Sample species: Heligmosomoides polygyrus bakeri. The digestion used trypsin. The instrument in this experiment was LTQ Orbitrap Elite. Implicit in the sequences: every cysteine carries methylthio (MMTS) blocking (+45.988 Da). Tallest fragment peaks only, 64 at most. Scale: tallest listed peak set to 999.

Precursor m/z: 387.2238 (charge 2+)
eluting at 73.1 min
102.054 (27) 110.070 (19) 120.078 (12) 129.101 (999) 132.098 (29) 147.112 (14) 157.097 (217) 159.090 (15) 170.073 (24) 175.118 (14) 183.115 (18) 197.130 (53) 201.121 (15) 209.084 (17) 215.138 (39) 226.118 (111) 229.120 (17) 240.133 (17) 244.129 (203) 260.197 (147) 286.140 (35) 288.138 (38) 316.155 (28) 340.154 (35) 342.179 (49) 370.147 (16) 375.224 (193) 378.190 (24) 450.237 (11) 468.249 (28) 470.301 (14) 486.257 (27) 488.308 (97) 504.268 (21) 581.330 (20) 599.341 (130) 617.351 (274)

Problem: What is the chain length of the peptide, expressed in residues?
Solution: 7 residues.

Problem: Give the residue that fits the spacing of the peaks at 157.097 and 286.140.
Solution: Spacing 129.043 -> glutamate (E), residue mass 129.043.

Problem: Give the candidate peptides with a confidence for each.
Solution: GVEIDKL [90%]

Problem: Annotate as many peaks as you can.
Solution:
  102.054 immonium E
  129.101 a2+
  157.097 b2+
  201.121 internal-VE-CO
  229.120 internal-VE
  244.129 internal-DK
  260.197 y2+
  286.140 b3+
  375.224 y3+
  470.301 y4-H2O+
  486.257 internal-EIDK
  488.308 y4+
  599.341 y5-H2O+
  617.351 y5+

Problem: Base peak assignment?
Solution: m/z 129.101 is labelled a2+, which refers to the first 2 residues (GV), charge 1+, minus CO.

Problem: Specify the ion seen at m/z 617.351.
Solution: Ion: y5+. m/z: 617.351. Corresponds to the last 5 residues (EIDKL), charge 1+.